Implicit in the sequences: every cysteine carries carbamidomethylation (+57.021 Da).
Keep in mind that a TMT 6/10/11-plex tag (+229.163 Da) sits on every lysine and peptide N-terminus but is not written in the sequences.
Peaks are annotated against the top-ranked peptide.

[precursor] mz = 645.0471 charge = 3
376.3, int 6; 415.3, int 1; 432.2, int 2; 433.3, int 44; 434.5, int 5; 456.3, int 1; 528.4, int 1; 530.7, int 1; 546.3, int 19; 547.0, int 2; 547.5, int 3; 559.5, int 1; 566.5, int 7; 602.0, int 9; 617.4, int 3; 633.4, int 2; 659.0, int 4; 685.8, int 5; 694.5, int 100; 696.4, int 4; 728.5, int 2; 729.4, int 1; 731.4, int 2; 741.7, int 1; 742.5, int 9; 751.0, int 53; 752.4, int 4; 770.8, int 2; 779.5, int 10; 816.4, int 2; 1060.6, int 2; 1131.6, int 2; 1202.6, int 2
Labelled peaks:
ion	m/z
y1	376.3
y2	433.3
y2 13C	434.5
b2	456.3
y3	546.3
b9²⁺	566.5
b10²⁺	602.0
y4	617.4
b11²⁺	659.0
b12²⁺	694.5
y5	731.4
b13²⁺	751.0
b14²⁺	779.5
b6	816.4
b8	1060.6
b9	1131.6
b10	1202.6
Plausible peptides:
* LLTGDSPFAANALGK (prob. 0.99)
PTMs: only the fixed ones
Calculated monoisotopic mass: 1932.1086 Da
Error: +5.6 ppm
Intensity explained: 87%
Cleavages seen: 9 of 14
Protein's organism: Escherichia coli

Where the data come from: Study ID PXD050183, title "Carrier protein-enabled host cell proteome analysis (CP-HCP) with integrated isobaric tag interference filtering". The sample was obtained from Escherichia coli. Experimental condition: strain: DH5-alpha; material: cell lysate digest; medium: LB broth. Protein digestion was performed with trypsin. Note that the data were acquired on Orbitrap Fusion with CID fragmentation. Fragments were measured at unit resolution, so match them within 0.5 m/z.